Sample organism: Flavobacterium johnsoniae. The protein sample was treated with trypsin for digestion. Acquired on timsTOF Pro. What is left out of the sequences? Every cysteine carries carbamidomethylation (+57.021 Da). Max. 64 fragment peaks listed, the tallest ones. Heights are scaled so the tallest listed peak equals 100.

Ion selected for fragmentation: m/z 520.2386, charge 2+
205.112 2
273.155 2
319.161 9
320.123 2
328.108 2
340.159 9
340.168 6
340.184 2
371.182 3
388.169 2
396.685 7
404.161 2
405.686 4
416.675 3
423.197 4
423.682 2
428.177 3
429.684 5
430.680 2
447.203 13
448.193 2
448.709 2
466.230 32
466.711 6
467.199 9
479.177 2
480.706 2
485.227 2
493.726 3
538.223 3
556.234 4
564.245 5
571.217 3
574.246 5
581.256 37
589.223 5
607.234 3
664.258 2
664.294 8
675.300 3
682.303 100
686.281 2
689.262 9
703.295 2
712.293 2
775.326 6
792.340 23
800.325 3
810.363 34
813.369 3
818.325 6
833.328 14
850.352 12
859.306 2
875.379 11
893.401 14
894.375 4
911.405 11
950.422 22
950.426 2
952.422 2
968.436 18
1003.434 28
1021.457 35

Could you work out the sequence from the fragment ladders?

The precursor m/z of 520.2386 at charge 2+ translates to a neutral mass of 1038.463 Da.

The y ladder begins at 19.018 (water plus a proton) and is read from the C-terminus:
y? 319.161: +300.143 = residues not identified by this step
y? 466.230: +147.069 = F
y? 581.256: +115.026 = D
y? 682.303: +101.047 = T
y? 810.363: +128.060 = Q
y? 911.405: +101.042 = T
y? 968.436: +57.031 = G
How far from the last y ion to MH+? 71.03 = A

From these steps alone: AGTQTDF<gap 300.143>.

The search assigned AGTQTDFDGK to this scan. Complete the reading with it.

Gap 300.143 -> DGK (300.143)
Its calculated mass is 1038.462 Da, and the precursor gives 1038.463.

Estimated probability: 0.99
Ions assigned:
319.161: y3+
466.230: y4+
581.256: y5+
682.303: y6+
810.363: y7+
405.686: y7++
911.405: y8+
968.436: y9+
574.246: b6+
664.294: y6-H2O+
396.685: y7-H2O++
893.401: y8-H2O+
894.375: y8-NH3+
447.203: y8-H2O++
950.422: y9-H2O+
340.159: b4-H2O+
556.234: b6-H2O+
818.325: b8-H2O+
320.123: int. FDG
479.177: int. TDFD